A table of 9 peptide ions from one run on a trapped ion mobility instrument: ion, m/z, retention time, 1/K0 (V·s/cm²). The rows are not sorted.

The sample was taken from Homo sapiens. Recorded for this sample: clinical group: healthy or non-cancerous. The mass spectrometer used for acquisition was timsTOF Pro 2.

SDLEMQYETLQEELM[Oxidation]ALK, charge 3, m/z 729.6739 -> 1/K0 0.906, RT 37.4 min
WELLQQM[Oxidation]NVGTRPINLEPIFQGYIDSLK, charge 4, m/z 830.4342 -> 1/K0 0.997, RT 40.2 min
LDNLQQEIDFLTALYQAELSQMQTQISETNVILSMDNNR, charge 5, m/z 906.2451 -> 1/K0 1.050, RT 42.0 min
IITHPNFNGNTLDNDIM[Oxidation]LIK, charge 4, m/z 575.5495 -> 1/K0 0.885, RT 28.8 min
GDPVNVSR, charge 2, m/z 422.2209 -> 1/K0 0.731, RT 6.9 min
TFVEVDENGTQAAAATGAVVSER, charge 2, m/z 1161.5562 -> 1/K0 1.190, RT 23.6 min
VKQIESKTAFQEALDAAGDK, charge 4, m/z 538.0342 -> 1/K0 0.809, RT 20.7 min
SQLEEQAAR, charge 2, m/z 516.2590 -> 1/K0 0.802, RT 6.3 min
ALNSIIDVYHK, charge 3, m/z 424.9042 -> 1/K0 0.734, RT 20.2 min